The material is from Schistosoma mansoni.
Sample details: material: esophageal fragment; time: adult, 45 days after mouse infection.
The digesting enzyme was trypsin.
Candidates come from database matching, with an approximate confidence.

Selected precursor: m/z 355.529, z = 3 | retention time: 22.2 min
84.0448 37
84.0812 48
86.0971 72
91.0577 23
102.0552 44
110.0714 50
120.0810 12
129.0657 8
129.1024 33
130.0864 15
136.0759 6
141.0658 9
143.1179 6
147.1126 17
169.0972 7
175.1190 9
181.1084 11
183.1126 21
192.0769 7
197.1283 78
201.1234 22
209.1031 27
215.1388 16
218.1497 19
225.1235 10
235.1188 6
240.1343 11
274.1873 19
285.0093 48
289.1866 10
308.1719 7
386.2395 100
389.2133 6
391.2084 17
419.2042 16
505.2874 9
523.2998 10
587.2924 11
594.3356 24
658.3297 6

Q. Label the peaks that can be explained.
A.
84.0448: E-18 immonium
84.0812: K-17 immonium
86.0971: L/I immonium
102.0552: a1
110.0714: H immonium
129.1024: y1-18
130.0864: y1-17
147.1126: y1
169.0972: int. PA
181.1084: int. AH-28
201.1234: y2-17
209.1031: int. AH
215.1388: a2
218.1497: y2
225.1235: b2-18
235.1188: int. HP
240.1343: int. PAA
289.1866: y3
308.1719: int. VAH
386.2395: y4
523.2998: y5
594.3356: y6

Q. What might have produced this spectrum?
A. ELEVAHPAAK 99%

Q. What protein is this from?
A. T-complex protein 1 subunit theta (G4VPS5), residues 75 to 84.

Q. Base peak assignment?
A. The peak at m/z 386.2395 belongs to y4, i.e. the last 4 residues (PAAK), charge 1+.

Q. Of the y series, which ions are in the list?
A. y1, y2, y3, y4, y5 and y6.